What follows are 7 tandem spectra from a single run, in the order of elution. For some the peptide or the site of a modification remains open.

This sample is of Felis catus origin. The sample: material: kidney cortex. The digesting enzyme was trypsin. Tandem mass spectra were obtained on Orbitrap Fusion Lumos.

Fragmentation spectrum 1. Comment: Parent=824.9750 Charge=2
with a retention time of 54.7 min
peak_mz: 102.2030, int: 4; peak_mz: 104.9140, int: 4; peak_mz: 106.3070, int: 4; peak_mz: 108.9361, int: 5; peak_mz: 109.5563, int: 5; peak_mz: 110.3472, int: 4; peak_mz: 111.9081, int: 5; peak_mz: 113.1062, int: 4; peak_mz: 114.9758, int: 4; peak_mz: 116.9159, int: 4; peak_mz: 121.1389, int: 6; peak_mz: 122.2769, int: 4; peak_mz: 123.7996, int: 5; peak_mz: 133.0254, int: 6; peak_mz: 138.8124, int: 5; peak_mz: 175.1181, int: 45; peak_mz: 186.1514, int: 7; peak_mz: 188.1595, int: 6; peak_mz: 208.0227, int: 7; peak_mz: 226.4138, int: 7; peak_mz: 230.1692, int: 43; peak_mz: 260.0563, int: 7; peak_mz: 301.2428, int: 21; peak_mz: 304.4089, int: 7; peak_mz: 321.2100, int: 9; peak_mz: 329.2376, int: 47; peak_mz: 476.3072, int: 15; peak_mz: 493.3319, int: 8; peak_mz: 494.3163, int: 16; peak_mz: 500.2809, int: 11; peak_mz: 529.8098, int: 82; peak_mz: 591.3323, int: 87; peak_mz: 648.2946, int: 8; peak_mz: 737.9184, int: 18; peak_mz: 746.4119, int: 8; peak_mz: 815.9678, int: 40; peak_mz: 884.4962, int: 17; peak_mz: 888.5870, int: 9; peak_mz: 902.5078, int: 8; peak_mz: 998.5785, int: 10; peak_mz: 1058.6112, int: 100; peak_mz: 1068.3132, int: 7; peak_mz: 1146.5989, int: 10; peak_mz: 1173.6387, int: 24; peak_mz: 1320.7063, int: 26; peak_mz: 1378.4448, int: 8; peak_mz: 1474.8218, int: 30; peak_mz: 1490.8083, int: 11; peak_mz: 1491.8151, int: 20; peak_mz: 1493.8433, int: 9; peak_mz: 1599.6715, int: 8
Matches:
#1 [+229.1629]-VFN[+0.9840]GSGK[+229.1629]PIDR, secure, 99%
Formula: C68[13C]8H123N17[15N]2O21
Monoisotopic mass: 1647.9350 Da
Precursor mass error: +0.3 ppm
Ions assigned: [(1058.61, "y8"), (591.33, "b3"), (529.81, "y8++"), (329.24, "b1"), (175.12, "y1"), (230.17, "intact tag"), (815.97, "parent-H2O++"), (1474.82, "b10"), (1320.71, "y10"), (1173.64, "y9"), (301.24, "a1"), (737.92, "b10++"), (476.31, "b2"), (500.28, "y4")]

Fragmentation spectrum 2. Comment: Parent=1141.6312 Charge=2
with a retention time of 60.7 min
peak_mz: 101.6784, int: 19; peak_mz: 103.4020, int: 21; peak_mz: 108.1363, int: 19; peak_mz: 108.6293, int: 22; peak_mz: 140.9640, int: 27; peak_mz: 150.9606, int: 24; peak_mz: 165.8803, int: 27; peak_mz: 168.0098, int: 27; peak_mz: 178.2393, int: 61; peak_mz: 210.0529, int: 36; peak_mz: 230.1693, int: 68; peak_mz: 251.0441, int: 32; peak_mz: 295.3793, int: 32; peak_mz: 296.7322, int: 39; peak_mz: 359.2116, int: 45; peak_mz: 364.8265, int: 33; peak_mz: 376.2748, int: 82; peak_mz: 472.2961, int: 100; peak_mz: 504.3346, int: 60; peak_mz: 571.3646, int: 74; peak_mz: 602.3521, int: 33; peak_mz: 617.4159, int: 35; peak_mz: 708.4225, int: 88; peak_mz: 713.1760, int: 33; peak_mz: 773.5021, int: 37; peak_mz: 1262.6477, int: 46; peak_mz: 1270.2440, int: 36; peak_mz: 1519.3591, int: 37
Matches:
#1 [+229.1629]-EIVHLQAGQC[+57.0215]GNQIGAK[+229.1629] via the M+1 peak, uncertain, 45%
#2 [+229.1629]-EIVHIQAGQC[+57.0215]GNQIGAK[+229.1629] via the M+1 peak, uncertain, 45%
These differ only by I and L, which have the same mass.
Ions assigned for the first candidate: [(472.30, "b2"), (708.42, "b4"), (376.27, "y1"), (571.36, "b3"), (230.17, "intact tag"), (504.33, "y3"), (359.21, "b1"), (617.42, "y4")]

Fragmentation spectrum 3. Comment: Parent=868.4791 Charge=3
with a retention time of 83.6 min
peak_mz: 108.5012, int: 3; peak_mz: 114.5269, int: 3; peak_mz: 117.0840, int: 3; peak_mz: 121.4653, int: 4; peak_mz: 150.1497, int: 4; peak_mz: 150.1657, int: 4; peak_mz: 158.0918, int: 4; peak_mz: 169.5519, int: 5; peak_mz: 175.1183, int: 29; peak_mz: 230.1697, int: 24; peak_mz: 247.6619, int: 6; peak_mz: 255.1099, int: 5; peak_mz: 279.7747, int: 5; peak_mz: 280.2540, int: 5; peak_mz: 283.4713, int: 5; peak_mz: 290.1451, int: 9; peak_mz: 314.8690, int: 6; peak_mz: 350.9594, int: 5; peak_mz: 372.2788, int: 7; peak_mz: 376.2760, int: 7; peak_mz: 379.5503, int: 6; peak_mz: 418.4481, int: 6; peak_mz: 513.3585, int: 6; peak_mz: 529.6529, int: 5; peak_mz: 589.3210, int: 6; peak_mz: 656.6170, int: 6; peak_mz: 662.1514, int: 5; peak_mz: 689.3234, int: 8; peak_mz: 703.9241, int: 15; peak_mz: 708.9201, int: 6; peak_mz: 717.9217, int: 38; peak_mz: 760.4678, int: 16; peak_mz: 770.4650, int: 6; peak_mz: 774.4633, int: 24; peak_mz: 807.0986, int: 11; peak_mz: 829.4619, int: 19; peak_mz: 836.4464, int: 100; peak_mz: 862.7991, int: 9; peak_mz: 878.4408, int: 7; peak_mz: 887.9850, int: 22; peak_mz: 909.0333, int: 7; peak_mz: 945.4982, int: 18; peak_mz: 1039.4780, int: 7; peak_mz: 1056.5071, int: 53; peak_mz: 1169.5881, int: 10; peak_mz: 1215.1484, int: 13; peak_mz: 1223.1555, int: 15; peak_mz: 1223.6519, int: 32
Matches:
#1 ALGK[+229.1629]DDFTK[+229.1629]IPNGVNGVEDR, probable, 90%
Formula: C108[13C]8H189N29[15N]2O36
Monoisotopic mass: 2602.4121 Da
Precursor mass error: +1.3 ppm
Ions assigned: [(1056.51, "y10"), (717.92, "b9++"), (175.12, "y1"), (774.46, "b10++"), (230.17, "intact tag"), (887.99, "y14++"), (829.46, "b6"), (945.50, "y15++"), (1215.15, "b19++"), (807.10, "y18+++"), (1169.59, "y11"), (862.80, "parent-NH3+++"), (290.15, "y2"), (689.32, "y6"), (1039.48, "y10-NH3"), (708.92, "b9-H2O++"), (158.09, "y1-NH3")]

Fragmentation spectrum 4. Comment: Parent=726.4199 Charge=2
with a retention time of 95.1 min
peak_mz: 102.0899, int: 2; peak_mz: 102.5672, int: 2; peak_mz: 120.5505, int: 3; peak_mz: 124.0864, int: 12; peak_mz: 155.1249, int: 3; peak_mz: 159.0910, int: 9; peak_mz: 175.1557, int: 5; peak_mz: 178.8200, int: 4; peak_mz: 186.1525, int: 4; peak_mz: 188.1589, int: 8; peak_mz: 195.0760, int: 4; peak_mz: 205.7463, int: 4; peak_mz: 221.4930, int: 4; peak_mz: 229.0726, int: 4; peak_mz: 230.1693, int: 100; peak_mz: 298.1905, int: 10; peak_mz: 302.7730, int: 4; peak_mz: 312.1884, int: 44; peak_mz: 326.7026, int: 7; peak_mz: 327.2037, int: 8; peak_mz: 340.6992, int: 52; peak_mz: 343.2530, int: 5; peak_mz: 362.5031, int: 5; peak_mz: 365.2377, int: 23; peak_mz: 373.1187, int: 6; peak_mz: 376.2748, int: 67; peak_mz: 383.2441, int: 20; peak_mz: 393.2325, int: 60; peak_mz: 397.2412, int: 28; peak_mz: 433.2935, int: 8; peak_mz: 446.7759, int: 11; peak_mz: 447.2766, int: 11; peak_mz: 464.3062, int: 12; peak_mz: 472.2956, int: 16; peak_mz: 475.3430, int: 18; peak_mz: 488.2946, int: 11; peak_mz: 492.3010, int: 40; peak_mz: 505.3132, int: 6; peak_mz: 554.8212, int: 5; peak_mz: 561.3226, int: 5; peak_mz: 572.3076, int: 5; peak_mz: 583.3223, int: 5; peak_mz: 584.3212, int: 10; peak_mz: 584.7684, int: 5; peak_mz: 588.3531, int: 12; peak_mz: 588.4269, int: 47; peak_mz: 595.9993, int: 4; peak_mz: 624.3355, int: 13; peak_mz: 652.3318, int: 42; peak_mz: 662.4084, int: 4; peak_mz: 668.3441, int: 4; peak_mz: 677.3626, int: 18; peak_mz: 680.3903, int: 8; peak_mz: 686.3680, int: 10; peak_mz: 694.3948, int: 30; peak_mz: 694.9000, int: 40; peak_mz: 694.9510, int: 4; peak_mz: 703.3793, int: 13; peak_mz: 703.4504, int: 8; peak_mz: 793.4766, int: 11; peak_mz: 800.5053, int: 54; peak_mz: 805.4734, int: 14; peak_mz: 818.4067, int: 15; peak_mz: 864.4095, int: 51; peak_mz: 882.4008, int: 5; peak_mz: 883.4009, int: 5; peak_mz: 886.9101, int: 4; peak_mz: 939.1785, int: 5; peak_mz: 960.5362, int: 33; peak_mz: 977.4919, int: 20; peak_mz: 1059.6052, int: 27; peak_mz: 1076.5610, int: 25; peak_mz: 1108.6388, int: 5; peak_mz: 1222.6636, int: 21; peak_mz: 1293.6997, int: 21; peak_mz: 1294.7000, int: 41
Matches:
#1 [+229.1629]-YVC[+57.0215]PDLVK[+229.1629], secure, 99%
Formula: C61[13C]8H112N12[15N]2O17S
Monoisotopic mass: 1450.8260 Da
Precursor mass error: -0.5 ppm
Ions assigned: [(230.17, "intact tag"), (376.27, "y1"), (393.23, "b1"), (800.51, "y5"), (864.41, "b5"), (588.43, "y3"), (652.33, "b3"), (492.30, "b2"), (960.54, "y6"), (1059.61, "y7"), (1076.56, "b7"), (365.24, "a1"), (977.49, "b6"), (475.34, "y2"), (624.34, "a3"), (464.31, "a2"), (703.45, "y4"), (373.12, "int. C[+57.0215]PD")]

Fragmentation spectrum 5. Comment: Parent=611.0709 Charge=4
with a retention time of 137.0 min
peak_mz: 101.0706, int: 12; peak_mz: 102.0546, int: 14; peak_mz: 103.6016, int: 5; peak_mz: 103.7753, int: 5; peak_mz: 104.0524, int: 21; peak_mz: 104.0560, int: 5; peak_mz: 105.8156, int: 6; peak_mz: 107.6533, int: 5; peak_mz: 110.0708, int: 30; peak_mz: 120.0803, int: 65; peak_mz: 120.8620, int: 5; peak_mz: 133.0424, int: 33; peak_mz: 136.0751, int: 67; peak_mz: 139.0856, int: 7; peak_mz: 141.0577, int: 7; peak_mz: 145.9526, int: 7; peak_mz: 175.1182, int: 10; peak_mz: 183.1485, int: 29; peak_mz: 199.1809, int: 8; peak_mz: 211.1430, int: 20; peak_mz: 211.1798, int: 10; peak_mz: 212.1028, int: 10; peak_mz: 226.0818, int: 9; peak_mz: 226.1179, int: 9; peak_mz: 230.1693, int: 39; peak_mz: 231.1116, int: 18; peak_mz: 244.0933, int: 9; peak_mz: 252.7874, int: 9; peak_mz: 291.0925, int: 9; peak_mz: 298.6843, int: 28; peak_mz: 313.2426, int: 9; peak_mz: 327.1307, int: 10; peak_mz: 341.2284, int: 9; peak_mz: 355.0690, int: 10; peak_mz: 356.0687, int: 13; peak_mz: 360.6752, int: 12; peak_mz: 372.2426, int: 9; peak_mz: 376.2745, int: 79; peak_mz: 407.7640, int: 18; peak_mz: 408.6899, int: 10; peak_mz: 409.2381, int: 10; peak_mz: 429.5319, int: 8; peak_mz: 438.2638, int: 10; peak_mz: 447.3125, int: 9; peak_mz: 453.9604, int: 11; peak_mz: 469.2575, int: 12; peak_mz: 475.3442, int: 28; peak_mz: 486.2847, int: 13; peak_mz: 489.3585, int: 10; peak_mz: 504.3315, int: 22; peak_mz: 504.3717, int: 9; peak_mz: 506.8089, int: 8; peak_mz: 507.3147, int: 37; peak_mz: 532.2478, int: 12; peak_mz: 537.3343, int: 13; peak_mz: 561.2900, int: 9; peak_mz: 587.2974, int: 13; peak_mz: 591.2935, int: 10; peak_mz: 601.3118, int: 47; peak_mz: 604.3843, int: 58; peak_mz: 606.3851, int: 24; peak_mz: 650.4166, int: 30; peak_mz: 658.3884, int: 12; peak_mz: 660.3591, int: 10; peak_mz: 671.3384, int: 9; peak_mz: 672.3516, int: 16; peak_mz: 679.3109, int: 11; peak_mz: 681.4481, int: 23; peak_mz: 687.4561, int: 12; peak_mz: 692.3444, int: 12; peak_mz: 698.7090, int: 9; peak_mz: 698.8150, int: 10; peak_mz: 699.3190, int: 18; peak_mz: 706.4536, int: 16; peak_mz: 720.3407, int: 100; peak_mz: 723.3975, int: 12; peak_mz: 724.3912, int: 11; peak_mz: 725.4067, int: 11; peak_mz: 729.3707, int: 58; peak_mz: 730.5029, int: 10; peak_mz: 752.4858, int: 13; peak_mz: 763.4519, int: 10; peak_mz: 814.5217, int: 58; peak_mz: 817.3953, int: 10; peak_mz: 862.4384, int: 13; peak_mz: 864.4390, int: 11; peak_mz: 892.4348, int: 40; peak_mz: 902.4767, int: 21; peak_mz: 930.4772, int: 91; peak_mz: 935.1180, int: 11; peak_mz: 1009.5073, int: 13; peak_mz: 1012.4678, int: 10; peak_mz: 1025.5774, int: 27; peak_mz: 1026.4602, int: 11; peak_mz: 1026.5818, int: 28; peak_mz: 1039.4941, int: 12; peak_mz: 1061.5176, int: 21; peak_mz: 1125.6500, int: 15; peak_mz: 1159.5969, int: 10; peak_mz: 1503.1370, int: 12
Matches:
#1 [+229.1629]-AANDAGYFNNEMVPIEVK[+229.1629] via the M+1 peak, secure, 99%
Formula: C103[13C]8H172N24[15N]2O33S
Monoisotopic mass: 2439.2510 Da
Ions assigned: [(376.27, "y1"), (136.08, "imm(Y)"), (120.08, "imm(F)"), (814.52, "y5"), (604.38, "y3"), (729.37, "b6"), (601.31, "b4"), (892.43, "b7"), (230.17, "intact tag"), (475.34, "y2"), (1061.52, "y17-H2O++"), (104.05, "imm(M)"), (407.76, "y5++"), (672.35, "b5"), (102.05, "imm(E)"), (486.28, "b3"), (469.26, "b3-NH3"), (1039.49, "b8"), (864.44, "a7"), (372.24, "b2"), (244.09, "int. DAG")]

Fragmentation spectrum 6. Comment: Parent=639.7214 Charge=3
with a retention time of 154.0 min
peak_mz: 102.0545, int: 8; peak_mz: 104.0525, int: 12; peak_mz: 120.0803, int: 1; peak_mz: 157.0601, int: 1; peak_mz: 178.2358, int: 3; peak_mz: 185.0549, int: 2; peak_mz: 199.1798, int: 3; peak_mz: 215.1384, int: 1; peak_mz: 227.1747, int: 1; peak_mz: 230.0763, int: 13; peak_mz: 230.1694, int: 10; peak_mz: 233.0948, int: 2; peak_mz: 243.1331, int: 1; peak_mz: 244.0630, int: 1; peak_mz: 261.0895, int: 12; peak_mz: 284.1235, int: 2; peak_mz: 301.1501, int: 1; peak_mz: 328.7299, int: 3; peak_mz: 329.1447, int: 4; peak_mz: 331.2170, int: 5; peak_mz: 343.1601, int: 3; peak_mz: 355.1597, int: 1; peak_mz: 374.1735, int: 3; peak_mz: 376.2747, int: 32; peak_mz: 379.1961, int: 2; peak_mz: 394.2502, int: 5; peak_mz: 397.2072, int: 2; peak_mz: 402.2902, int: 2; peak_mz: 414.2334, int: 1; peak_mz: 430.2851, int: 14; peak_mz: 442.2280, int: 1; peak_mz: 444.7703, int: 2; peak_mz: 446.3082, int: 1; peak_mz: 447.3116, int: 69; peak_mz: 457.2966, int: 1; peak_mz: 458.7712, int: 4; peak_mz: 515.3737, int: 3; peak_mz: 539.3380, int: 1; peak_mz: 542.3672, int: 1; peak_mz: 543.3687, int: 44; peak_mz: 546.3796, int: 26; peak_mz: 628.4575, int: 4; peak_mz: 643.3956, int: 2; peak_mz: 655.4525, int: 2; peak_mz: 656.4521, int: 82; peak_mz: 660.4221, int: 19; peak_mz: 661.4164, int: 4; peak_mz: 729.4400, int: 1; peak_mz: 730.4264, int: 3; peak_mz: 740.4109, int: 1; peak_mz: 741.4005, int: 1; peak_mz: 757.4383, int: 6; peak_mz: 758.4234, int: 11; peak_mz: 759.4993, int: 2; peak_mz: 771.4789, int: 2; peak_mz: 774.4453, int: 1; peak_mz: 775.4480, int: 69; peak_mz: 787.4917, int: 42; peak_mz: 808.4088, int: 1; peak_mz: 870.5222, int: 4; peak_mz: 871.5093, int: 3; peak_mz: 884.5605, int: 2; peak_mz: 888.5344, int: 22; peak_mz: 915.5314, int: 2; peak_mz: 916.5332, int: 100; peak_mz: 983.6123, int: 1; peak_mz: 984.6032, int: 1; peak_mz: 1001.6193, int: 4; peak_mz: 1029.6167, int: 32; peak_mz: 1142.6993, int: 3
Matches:
#1 [+229.1629]-TVLIMELIN[+0.9840]NVAK[+229.1629], probable, 90%
#2 [+229.1629]-TVLIMELINN[+0.9840]VAK[+229.1629], outside chance, 10%
These differ only in where the modification sits.
Formula: C81[13C]8H155N17[15N]2O24S
Monoisotopic mass: 1916.1422 Da
Precursor mass error: +0.1 ppm
Ions assigned for the first candidate: [(916.53, "b6"), (656.45, "b4"), (447.31, "y2"), (775.45, "y5"), (543.37, "b3"), (787.49, "b5"), (376.27, "y1"), (1029.62, "b7"), (546.38, "y3"), (888.53, "y6"), (660.42, "y4"), (430.29, "b2"), (230.08, "int. N[+0.9840]N"), (104.05, "imm(M)"), (261.09, "int. ME"), (758.42, "y5-NH3"), (230.17, "intact tag"), (102.05, "imm(E)"), (331.22, "b1"), (1001.62, "y7"), (628.46, "a4"), (329.14, "int. N[+0.9840]NV"), (374.17, "int. IME"), (515.37, "a3"), (871.51, "y6-NH3"), (1142.70, "b8"), (343.16, "int. IN[+0.9840]N"), (199.18, "int. LI-CO"), (643.40, "y4-NH3"), (444.77, "y6++"), (402.29, "a2"), (759.50, "a5"), (233.09, "int. ME-CO"), (442.23, "int. IN[+0.9840]NV"), (215.14, "int. EL-CO"), (227.17, "int. LI"), (243.13, "int. EL")]

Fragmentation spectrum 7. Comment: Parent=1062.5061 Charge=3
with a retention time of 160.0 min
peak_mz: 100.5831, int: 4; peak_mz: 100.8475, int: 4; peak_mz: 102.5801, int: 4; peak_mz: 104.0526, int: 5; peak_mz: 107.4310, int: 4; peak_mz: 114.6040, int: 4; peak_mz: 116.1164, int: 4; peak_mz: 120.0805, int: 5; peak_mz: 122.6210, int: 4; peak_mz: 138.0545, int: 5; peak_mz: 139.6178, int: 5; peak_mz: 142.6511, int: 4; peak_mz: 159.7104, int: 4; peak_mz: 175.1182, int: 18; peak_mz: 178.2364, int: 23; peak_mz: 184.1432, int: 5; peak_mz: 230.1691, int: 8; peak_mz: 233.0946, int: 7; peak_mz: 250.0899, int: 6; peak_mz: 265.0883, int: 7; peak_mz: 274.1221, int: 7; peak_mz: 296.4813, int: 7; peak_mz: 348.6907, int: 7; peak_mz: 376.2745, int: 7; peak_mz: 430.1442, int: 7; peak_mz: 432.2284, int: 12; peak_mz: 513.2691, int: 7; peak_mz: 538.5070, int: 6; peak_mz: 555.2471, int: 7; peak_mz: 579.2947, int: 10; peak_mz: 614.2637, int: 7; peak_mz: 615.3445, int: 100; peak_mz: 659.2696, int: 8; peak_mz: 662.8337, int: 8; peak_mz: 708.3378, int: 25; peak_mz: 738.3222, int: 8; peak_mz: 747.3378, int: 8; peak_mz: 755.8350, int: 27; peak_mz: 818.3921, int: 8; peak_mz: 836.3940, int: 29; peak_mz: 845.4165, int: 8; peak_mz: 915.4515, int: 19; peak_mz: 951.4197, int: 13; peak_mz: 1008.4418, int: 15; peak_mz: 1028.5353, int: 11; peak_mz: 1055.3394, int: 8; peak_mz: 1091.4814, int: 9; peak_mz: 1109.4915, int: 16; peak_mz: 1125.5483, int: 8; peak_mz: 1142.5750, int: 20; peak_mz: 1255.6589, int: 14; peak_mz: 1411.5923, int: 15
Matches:
#1 [+229.1629]-SDFEQN[+0.9840]GTMGNVC[+57.0215]LFLNLANDPTIER, secure, 99%
Formula: C133[13C]4H214N35[15N]O47S2
Monoisotopic mass: 3184.5008 Da
Precursor mass error: -1.4 ppm
Ions assigned: [(615.34, "y5"), (836.39, "b5"), (708.34, "b4"), (1142.58, "y10"), (915.45, "y8"), (175.12, "y1"), (1109.49, "b8"), (1411.59, "b11"), (1008.44, "b7"), (1255.66, "y11"), (951.42, "b6"), (432.23, "b2"), (1028.54, "y9"), (579.29, "b3"), (1091.48, "b8-H2O"), (230.17, "intact tag"), (1125.55, "y10-NH3"), (818.39, "b5-H2O"), (274.12, "int. C[+57.0215]L"), (233.09, "int. TM"), (120.08, "imm(F)"), (104.05, "imm(M)")]